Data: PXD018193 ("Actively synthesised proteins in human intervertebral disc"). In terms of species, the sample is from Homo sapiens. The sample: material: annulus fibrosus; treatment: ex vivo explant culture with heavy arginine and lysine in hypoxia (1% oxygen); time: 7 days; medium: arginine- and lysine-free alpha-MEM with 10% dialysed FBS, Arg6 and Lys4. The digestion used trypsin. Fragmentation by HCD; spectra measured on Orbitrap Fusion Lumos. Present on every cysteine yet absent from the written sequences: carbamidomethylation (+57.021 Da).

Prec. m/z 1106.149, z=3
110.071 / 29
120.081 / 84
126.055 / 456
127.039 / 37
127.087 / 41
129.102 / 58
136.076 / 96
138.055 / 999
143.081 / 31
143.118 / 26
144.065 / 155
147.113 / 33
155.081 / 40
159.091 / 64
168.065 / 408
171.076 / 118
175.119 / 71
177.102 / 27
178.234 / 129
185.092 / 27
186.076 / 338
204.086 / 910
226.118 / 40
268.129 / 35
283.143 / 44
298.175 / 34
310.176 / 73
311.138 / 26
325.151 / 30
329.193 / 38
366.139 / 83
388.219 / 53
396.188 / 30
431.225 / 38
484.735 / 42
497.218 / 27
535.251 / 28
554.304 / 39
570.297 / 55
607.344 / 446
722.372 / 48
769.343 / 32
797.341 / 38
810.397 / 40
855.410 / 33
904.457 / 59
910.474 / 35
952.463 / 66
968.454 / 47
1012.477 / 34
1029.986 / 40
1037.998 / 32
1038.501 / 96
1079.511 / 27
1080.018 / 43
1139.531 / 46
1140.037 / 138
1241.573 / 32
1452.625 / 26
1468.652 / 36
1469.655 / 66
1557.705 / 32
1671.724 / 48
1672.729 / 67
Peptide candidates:
  YFWYHNDTLLDPSLYK plus an N-glycan near 1241 Da; its composition is open 90%
Peak identities: 138.06 [HexNAc fragment]; 204.09 [HexNAc]; 607.34 [y5]; 168.07 [HexNAc-2H2O]; 186.08 [HexNAc-H2O]; 144.07 [HexNAc fragment]; 136.08 [immonium Y]; 120.08 [immonium F]; 366.14 [HexHexNAc]; 310.18 [y2]; 159.09 [immonium W]; 129.10 [y1-H2O]; 722.37 [y6]; 1139.53 [Y1++]; 283.14 [a2]; 797.34 [b5]; 1468.65 [b11]; 298.18 [internal-PSL]; 147.11 [y1]; 1038.00 [Y0++]; 769.34 [a5]; 110.07 [immonium H]; 497.22 [b3]; 185.09 [internal-PS]; 311.14 [b2]